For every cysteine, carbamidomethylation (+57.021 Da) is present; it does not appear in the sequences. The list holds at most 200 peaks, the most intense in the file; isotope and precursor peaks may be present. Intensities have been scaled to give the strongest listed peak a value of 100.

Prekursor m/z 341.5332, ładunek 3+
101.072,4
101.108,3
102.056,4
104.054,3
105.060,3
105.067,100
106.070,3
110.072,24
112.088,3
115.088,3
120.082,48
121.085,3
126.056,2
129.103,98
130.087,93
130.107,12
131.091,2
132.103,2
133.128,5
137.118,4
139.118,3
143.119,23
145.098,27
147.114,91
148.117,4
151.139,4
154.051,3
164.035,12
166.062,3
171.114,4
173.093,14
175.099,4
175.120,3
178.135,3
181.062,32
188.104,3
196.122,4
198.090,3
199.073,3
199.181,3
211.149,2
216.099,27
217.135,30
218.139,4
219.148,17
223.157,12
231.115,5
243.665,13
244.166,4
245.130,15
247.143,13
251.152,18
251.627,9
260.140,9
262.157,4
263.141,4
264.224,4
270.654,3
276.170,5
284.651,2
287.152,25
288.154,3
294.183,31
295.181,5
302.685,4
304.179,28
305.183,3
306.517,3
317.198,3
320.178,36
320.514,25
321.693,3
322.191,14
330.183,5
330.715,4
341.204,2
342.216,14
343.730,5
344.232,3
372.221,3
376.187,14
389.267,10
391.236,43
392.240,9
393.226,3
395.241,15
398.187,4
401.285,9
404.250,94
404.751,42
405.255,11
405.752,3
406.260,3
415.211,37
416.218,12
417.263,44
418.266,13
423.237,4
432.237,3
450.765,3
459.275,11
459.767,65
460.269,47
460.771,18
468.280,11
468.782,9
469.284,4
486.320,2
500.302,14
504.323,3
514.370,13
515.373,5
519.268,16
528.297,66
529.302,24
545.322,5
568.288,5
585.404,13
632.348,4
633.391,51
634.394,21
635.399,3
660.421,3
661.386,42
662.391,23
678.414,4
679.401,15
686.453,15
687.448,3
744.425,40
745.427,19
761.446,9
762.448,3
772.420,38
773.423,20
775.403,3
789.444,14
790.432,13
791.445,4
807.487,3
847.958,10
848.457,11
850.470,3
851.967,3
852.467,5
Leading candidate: SQFRLPFK 99%
Modified residues: none
Elemental formula: C49H75N13O11
Calculated monoisotopic mass: 1021.5709 Da
Matched intensity: 42%
Backbone bonds with an ion: 7 of 7
Protein: NADPH--cytochrome P450 reductase (POR, P16435)
Location: 516-523
Organism: Homo sapiens
Residues the ladder does not order: none
Assignments:
* 101.072 = immonium Q
* 101.108 = immonium K
* 112.088 = immonium R-NH3
* 120.082 = immonium F
* 121.085 = immonium F isotope
* 129.103 = y1-H2O
* 130.087 = y1-NH3
* 130.107 = y1-H2O isotope
* 131.091 = y1-NH3 isotope
* 147.114 = y1
* 148.117 = y1 isotope
* 188.104 = a2
* 196.122 = y3++
* 198.090 = b2-H2O
* 199.073 = b2-NH3
* 216.099 = b2
* 251.627 = b4-NH3++
* 260.140 = b4++
* 276.170 = y2-H2O
* 294.183 = y2
* 330.715 = y5++
* 391.236 = y3
* 392.240 = y3 isotope
* 404.250 = y6++
* 404.751 = y6++ isotope
* 405.255 = y6++ 2nd isotope
* 417.263 = int. FRL
* 418.266 = int. FRL isotope
* 432.237 = int. QFR
* 459.767 = y7-NH3++
* 460.269 = y7-NH3++ isotope
* 460.771 = y7-NH3++ 2nd isotope
* 468.280 = y7++
* 468.782 = y7++ isotope
* 469.284 = y7++ 2nd isotope
* 504.323 = y4
* 519.268 = b4
* 545.322 = int. QFRL
* 632.348 = b5
* 660.421 = y5
* 807.487 = y6

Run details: The biological material was derived from Homo sapiens. Recorded for this sample: extract: whole proteome; method: triplex SILAC (light/medium/heavy), basic reversed-phase fractionation, Q Exactive; silac mix: light DMSO, medium lenalidomide 1 uM, heavy lenalidomide 10 uM; fraction: 18. The digest was prepared with trypsin. Fragmentation method: HCD.